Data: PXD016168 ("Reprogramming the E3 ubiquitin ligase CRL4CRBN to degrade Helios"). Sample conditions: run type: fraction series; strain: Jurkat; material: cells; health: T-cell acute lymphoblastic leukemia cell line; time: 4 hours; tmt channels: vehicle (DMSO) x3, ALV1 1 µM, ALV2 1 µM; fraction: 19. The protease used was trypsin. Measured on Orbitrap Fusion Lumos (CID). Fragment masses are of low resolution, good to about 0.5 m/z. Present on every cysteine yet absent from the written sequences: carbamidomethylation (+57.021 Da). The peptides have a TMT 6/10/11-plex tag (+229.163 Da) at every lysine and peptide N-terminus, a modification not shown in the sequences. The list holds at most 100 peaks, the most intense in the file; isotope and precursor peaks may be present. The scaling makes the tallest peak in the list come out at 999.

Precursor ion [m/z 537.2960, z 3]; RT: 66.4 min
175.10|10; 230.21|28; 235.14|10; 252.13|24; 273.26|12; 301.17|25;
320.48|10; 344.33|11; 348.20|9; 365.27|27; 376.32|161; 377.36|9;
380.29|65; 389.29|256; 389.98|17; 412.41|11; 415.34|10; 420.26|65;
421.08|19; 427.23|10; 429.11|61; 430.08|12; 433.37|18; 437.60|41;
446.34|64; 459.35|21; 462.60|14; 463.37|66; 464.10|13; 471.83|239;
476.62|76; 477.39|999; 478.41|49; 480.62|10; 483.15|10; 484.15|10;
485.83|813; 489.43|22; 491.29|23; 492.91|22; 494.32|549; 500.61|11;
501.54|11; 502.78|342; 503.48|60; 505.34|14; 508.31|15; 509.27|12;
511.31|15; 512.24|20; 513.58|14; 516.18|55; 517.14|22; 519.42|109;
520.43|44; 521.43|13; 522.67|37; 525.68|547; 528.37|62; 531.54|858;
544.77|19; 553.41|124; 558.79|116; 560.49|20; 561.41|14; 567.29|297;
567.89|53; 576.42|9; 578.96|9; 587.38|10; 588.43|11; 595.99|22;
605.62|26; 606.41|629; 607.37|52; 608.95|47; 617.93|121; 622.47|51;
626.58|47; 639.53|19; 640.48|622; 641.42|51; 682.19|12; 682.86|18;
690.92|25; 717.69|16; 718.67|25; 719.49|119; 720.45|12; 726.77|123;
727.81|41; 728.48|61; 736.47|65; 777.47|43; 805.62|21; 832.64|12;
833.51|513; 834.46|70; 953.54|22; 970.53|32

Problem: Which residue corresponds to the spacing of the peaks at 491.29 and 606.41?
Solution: Delta = 115.12; match: aspartate (D) (residue mass 115.03).

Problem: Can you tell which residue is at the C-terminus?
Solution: Lysine (K).

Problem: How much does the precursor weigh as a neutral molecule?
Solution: 1608.866 Da, i.e. (m/z − 1.00728) × 3.

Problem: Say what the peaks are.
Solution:
| m/z | ion |
|---|---|
| 376.32 | y_1 +K |
| 477.39 | y_2 +T |
| 640.48 | y_3 +Y |
| 777.47 | y_4 +H |
| 389.29 | y_4++ |
| 446.34 | y_5++ +N |
| 502.78 | y_6++ +I |
| 560.49 | y_7++ +D |
| 491.29 | b_2 +NF |
| 606.41 | b_3 +D |
| 719.49 | b_4 +I |
| 833.51 | b_5 +N |
| 970.53 | b_6 +H |
| 485.83 | b_6++ |
| 567.29 | b_7++ +Y |
| 617.93 | b_8++ +T |
| 459.35 | y_2-H2O |
| 622.47 | y_3-H2O |
| 953.54 | b_6-NH3 |
| 463.37 | a_2 |
| 531.54 | prec-H2O+++ |
| 377.36 | y_1 isotope |
| 478.41 | y_2 isotope |
| 607.37 | b_3 isotope |
| 641.42 | y_3 isotope |
| 720.45 | b_4 isotope |
| 834.46 | b_5 isotope |

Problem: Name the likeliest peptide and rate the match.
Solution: NFDINHYTK (confidence 99%)

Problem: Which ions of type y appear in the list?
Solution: y1, y2, y3, y4, y5, y6 and y7.